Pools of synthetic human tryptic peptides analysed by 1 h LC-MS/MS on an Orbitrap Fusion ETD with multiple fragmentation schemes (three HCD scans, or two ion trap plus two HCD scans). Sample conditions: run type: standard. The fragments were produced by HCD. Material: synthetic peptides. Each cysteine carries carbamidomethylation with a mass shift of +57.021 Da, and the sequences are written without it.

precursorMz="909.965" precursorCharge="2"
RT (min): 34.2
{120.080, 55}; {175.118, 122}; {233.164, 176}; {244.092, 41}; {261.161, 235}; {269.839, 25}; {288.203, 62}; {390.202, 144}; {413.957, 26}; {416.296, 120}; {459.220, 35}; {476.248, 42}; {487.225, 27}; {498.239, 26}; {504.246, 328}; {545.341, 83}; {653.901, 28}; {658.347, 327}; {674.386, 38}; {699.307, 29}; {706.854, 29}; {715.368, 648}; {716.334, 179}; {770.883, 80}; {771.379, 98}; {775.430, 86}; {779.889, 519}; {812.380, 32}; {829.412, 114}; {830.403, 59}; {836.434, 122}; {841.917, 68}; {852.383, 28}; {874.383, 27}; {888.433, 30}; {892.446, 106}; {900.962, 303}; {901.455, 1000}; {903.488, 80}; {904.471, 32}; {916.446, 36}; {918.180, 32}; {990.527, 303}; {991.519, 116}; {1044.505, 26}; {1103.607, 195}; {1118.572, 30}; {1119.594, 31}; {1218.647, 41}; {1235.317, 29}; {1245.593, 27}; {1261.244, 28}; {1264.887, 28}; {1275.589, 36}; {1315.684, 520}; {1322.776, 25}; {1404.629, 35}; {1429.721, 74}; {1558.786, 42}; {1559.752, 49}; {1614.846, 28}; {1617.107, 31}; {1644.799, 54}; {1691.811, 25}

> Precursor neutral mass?
1817.915 Da; that is (m/z − 1.00728) times 2.

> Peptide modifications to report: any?
No, none.

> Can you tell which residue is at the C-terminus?
Arginine, i.e. R.

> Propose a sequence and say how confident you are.
FLENPDLSQTEEKLR - 99%

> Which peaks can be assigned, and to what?
901.455 is precursor-NH3++, 715.368 is y12++, 1315.684 is y11, 779.889 is y13++, 504.246 is b4, 658.347 is y11++, 900.962 is precursor-H2O++, 990.527 is y8, 261.161 is b2, 1103.607 is y9, 716.334 is b6, 233.164 is a2, 390.202 is b3, 836.434 is y14++, 175.118 is y1, 416.296 is y3, 829.412 is b7, 771.379 is y13-NH3++, 775.430 is y6, 545.341 is y4, 903.488 is y7, 770.883 is y13-H2O++, 1429.721 is y12, 288.203 is y2, 120.080 is imm F, 1644.799 is b14, 1558.786 is y13, 476.248 is a4, 244.092 is internal EN, 1218.647 is y10, 674.386 is y5, 916.446 is b8, 812.380 is b7-NH3, 706.854 is y12-NH3++, 699.307 is b6-NH3, 487.225 is b4-NH3, 1044.505 is b9

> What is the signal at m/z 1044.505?
The m/z 1044.505 peak is b9, meaning the first 9 residues (FLENPDLSQ), charge 1+.

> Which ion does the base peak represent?
m/z 901.455 is assigned as precursor-NH3++, that is, the whole peptide after loss of ammonia.

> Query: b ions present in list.
b2, b3, b4, b6, b7, b8, b9 and b14.

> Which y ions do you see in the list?
y1, y2, y3, y4, y5, y6, y7, y8, y9, y10, y11, y12, y13 and y14.